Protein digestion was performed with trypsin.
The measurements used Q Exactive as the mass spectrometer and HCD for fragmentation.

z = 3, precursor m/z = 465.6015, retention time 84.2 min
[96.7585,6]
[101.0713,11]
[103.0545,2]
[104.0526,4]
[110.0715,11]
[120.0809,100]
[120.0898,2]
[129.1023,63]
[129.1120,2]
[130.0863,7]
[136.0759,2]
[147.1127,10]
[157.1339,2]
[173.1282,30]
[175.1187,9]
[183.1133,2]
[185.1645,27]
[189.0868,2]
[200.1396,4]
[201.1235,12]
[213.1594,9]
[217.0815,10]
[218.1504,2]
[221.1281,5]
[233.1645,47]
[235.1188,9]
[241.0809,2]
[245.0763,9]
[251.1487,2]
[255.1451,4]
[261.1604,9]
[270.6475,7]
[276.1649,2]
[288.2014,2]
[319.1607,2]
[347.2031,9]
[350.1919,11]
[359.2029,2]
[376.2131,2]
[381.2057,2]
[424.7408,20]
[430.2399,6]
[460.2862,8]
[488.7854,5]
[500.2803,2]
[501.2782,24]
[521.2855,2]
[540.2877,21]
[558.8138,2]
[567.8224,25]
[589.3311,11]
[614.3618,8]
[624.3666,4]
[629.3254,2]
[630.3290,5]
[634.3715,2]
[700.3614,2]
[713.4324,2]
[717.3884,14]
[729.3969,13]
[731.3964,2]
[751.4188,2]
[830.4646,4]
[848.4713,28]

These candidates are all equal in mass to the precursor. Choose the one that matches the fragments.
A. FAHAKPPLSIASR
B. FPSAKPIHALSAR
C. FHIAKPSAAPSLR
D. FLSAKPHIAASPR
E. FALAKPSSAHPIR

(D)
Matching the b and y ions to the spectrum gives 2 for A, 2 for B, 4 for C, 13 for D and 3 for E.

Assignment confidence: 0.99
Annotation:
  110.07 immonium H
  120.08 immonium F
  129.11 immonium R
  173.13 LS-CO internal
  175.12 y1
  183.11 LS-H2O internal
  200.14 AK internal
  201.12 LS internal
  233.16 a2
  235.12 PH internal
  251.15 HI internal
  255.15 y2-NH3
  261.16 b2
  359.20 y3
  376.21 y7 2+
  424.74 y8 2+
  430.24 y4
  488.79 y9 2+
  501.28 y5
  558.81 y11-H2O 2+
  567.82 y11 2+
  614.36 y6
  624.37 y12 2+
  751.42 y7
  830.46 y8-H2O
  848.47 y8